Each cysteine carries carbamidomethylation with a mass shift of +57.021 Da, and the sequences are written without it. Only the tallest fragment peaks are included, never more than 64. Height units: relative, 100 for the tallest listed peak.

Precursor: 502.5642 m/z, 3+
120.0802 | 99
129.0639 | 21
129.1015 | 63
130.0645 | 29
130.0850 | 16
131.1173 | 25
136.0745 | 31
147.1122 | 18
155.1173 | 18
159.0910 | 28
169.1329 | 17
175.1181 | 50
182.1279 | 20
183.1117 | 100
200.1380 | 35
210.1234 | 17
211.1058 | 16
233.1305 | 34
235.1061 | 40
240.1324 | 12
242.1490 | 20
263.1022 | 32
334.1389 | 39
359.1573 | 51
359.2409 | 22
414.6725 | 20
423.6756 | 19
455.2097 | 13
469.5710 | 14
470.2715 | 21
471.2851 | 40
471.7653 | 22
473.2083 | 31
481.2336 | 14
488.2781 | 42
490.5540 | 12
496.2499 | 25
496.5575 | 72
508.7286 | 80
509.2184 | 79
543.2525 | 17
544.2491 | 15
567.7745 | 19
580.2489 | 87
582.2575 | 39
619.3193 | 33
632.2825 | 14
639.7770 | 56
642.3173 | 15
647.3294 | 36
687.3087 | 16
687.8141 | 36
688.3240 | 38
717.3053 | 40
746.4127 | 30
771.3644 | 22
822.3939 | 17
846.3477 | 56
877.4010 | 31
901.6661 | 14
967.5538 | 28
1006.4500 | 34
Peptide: QVDFAVEHASCSR
Probability: 0.99
Modifications: only the fixed ones
Chemical formula: C62H96N20O22S
Monoisotopic mass: 1504.6729 Da
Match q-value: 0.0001
Measured neutral mass: 1504.671 Da
Labelled peaks: 175.1181 [y1], 509.2184 [y4], 580.2489 [y5], 717.3053 [y6], 359.1573 [y6++], 846.3477 [y7], 423.6756 [y7++], 473.2083 [y8++], 508.7286 [y9++], 582.2575 [y10++], 639.7770 [y11++], 414.6725 [y7-H2O++], 210.1234 [b2-H2O], 211.1058 [b2-NH3], 543.2525 [b5-H2O], 642.3173 [b6-H2O], 771.3644 [b7-H2O], 455.2097 [b8-NH3++], 200.1380 [a2], 496.5575 [precursor-H2O+++], 235.1061 [internal DF-CO], 263.1022 [internal DF], 334.1389 [internal DFA], 120.0802 [F immonium]

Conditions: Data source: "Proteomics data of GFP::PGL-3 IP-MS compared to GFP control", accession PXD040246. organism=Caenorhabditis elegans. Sample details: material: embryos; treatment: heat stress (26 °C); extract: GFP-Trap immunoprecipitation. Protease used: trypsin. Note that the data were acquired on Orbitrap Exploris 480 with HCD fragmentation.